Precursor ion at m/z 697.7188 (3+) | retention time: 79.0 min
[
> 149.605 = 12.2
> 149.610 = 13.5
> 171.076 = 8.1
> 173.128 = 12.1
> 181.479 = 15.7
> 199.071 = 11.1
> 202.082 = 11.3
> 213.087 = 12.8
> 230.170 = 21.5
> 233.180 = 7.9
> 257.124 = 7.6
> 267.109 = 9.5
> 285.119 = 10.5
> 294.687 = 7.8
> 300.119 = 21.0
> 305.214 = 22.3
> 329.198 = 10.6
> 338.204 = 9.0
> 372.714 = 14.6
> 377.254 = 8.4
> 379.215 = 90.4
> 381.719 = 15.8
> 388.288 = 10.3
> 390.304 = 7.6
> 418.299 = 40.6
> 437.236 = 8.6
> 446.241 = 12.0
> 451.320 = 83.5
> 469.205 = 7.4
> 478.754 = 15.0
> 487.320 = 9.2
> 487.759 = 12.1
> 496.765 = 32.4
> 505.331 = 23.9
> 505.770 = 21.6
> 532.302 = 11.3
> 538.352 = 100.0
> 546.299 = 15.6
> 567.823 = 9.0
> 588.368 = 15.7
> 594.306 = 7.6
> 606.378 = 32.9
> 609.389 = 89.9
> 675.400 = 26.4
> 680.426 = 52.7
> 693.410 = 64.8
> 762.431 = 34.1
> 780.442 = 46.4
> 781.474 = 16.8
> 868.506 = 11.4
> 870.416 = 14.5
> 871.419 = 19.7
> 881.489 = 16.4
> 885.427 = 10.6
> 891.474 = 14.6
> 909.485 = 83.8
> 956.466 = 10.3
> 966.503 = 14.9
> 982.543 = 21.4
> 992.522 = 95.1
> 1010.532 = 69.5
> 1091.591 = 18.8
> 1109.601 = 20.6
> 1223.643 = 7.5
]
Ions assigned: 538.352 (y2) | 992.522 (b7-H2O) | 609.389 (y3) | 909.485 (b6) | 451.320 (y1) | 1010.532 (b7) | 693.410 (b4) | 680.426 (y4) | 780.442 (b5) | 418.299 (b1) | 762.431 (b5-H2O) | 606.378 (b3) | 675.400 (b4-H2O) | 505.331 (b2) | 305.214 (whole tag) | 982.543 (y7) | 1109.601 (b8) | 1091.591 (b8-H2O) | 781.474 (y5) | 881.489 (a6) | 588.368 (b3-H2O) | 891.474 (b6-H2O) | 868.506 (y6) | 202.082 (internal NS) | 532.302 (y8-H2O^2) | 487.320 (b2-H2O) | 390.304 (a1) | 1223.643 (b9)
Best candidate: (tmtpro)-LSTSSETVNSTAASK(tmtpro)
Reliability: 99%
Molecular formula: C75[13C]14H153N19[15N]4O33; Calculated monoisotopic mass: 2090.1352 Da; Mass error: -0.3 ppm; Intensity explained: 66%; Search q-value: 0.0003; Source protein: Neuronal tyrosine-phosphorylated phosphoinositide-3-kinase adapter 2 (Nyap2, Q8BM65); Location: 151-165; Taxon: Mus musculus; Stretches of unproven order: none

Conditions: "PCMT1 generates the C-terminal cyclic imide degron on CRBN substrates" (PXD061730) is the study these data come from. The study's record names Homo sapiens and Mus musculus. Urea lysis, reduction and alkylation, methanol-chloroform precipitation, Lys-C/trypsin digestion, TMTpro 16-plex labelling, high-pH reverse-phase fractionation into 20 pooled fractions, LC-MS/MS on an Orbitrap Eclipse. Sample details: run type: fraction series; material: hippocampus; tmt channels: wild type and Crbn knockout mice (4 each); fraction: 7. Digest: trypsin. The measurements used Orbitrap Eclipse as the mass spectrometer and HCD for fragmentation.